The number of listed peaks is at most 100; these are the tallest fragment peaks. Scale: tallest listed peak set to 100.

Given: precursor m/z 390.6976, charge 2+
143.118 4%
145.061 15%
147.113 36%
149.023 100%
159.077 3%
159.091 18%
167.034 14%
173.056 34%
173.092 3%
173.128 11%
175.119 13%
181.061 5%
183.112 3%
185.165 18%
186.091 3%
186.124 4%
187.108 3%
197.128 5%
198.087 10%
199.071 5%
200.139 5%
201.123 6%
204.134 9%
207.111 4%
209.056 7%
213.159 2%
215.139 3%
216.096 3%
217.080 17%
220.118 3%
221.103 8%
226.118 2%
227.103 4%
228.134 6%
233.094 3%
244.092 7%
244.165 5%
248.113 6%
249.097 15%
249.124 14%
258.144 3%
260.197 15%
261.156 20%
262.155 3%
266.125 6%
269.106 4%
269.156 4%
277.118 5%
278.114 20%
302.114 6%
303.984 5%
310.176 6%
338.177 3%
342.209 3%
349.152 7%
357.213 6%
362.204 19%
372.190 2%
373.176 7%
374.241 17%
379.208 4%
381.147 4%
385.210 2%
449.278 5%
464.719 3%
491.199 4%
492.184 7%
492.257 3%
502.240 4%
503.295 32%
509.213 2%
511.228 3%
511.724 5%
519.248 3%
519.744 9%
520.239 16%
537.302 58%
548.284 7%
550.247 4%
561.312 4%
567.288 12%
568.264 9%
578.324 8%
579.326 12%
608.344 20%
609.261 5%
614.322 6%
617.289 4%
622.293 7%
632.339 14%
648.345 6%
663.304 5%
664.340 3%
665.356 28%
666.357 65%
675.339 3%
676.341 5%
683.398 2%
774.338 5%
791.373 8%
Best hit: DGAYNIK (99%)
PTMs: none
Mass error: -0.9 ppm
Intensity explained: 25%
Bonds covered: 6 of 6
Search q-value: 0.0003
Protein match: Fascin (FSCN1, Q3MHK9)
Location: 420-426
Neutral mass: 779.381 Da
Ion assignments:
ion	m/z
y(1)	147.113
y(2)	260.197
y(3)	374.241
y(4)	537.302
y(4) 2+	269.156
y(5)	608.344
y(6)	665.356
b(2)	173.056
b(3)	244.092
y(3)-NH3	357.213
a(2)	145.061
a(3)	216.096
internal AYN	349.152

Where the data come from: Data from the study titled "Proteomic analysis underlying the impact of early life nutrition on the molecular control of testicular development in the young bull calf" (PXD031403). organism=Bos taurus. The sample: material: testes parenchyma. enzyme=trypsin. Instrument and fragmentation method: Q Exactive, HCD.